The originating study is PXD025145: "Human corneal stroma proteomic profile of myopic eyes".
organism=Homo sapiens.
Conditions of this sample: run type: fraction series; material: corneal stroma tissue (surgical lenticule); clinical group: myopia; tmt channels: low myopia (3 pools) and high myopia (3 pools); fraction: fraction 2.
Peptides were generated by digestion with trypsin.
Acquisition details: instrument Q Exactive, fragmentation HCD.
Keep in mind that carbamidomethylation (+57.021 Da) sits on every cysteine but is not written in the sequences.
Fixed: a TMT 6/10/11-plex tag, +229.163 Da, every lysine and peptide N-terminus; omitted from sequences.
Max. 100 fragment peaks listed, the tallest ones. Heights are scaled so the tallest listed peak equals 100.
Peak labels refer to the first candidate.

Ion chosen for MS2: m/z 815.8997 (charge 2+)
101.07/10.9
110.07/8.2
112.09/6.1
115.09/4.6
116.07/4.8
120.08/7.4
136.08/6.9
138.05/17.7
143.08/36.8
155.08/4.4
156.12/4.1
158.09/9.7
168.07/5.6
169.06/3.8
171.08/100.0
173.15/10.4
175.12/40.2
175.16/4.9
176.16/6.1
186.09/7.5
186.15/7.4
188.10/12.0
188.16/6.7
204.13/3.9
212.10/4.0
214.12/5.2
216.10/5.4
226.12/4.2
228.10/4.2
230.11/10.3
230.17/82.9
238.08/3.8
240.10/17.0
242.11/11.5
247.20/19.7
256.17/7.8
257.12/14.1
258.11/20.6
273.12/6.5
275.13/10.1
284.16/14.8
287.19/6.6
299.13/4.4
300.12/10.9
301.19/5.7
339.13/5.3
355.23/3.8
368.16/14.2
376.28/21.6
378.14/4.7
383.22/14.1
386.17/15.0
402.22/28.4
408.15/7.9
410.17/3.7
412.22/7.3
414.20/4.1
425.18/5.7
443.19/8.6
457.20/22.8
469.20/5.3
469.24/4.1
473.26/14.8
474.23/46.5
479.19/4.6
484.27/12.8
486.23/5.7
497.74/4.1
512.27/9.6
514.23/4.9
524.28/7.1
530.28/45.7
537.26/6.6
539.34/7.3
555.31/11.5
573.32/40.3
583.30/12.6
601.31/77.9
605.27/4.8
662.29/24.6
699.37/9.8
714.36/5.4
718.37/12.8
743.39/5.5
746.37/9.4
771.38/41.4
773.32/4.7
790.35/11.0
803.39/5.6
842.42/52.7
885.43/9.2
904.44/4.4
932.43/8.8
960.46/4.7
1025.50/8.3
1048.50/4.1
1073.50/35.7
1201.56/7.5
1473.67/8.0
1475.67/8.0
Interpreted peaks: y1+ at 376.28, y2+ at 539.34, y3+ at 699.37, y5+ at 885.43, y6+ at 1048.50, b1+ at 383.22, b2+ at 512.27, b3+ at 583.30, b4+ at 746.37, b5+ at 803.39, b6+ at 932.43, a1+ at 355.23, a2+ at 484.27, a3+ at 555.31, a4+ at 718.37, a6+ at 904.44, immonium H at 110.07, immonium Y at 136.08, cleaved tag at 230.17
Leading candidate: H(+15.99)EAYGECYK
Match probability: 40%
Observed mass: 1629.785 Da